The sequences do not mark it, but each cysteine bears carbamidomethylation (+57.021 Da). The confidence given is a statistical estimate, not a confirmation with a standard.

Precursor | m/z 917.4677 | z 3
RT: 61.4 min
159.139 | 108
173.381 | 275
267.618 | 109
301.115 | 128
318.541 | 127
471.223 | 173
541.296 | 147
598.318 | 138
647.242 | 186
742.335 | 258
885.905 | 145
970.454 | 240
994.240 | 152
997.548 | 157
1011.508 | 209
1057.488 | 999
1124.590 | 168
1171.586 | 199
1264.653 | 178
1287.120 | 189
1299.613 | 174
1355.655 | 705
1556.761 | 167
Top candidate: ANDVAIADQLLASIGQISDIFW[+31.9898]ETK - 0.35
Neutral mass: 2749.381 Da
Peak labels:
159.139 | 108 unknown
173.381 | 275 unknown
267.618 | 109 unknown
301.115 | 128 b3
318.541 | 127 unknown
471.223 | 173 b5
541.296 | 147 unknown
598.318 | 138 unknown
647.242 | 186 unknown
742.335 | 258 y5
885.905 | 145 unknown
970.454 | 240 y7
994.240 | 152 unknown
997.548 | 157 unknown
1011.508 | 209 b10
1057.488 | 999 y8
1124.590 | 168 b11
1171.586 | 199 unknown
1264.653 | 178 b13-H2O
1287.120 | 189 unknown
1299.613 | 174 unknown
1355.655 | 705 y11
1556.761 | 167 unknown

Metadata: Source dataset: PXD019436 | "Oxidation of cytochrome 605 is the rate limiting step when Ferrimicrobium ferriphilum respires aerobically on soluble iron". The sample was sourced from Ferrimicrobium acidiphilum DSM 19497. Conditions of this sample: strain: DSM 19497; material: cells. Protease for the digest: trypsin. The fragmentation method was HCD, and the measurements were made on Orbitrap Fusion.